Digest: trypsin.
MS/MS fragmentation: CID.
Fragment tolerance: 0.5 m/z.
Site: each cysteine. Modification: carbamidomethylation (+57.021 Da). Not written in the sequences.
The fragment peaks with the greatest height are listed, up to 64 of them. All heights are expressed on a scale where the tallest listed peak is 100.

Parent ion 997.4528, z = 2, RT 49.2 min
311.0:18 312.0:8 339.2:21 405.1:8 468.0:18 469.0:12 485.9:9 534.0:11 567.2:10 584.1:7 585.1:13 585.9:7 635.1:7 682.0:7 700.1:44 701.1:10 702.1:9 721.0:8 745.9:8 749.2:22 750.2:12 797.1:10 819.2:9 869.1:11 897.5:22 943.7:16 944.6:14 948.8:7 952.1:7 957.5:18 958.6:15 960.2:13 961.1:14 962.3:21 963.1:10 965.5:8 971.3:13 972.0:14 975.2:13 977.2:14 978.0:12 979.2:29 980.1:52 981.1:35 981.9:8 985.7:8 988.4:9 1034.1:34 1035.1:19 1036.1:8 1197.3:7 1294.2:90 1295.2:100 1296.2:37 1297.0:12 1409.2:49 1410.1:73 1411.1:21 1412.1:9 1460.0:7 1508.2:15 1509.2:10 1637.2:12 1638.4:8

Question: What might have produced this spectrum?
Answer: EAGVEVDPYGDLNTETER (near certain)

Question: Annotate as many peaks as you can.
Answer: 405.1 -> y3; 468.0 -> b5-H2O; 485.9 -> b5; 534.0 -> y4; 585.1 -> b6; 635.1 -> y5; 682.0 -> b7-H2O; 700.1 -> b7; 701.1 -> b7 iso1; 749.2 -> y6; 750.2 -> y6 iso1; 797.1 -> b8; 819.2 -> y14^2; 960.2 -> b9; 977.2 -> y8; 988.4 -> p-H2O^2; 1034.1 -> y9; 1035.1 -> y9 iso1; 1197.3 -> y10; 1294.2 -> y11; 1409.2 -> y12; 1508.2 -> y13; 1509.2 -> y13 iso1

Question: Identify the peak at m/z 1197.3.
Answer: The signal at m/z 1197.3 corresponds to y10, namely the last 10 residues (YGDLNTETER), charge 1+.

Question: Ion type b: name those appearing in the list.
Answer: b5, b6, b7, b8 and b9.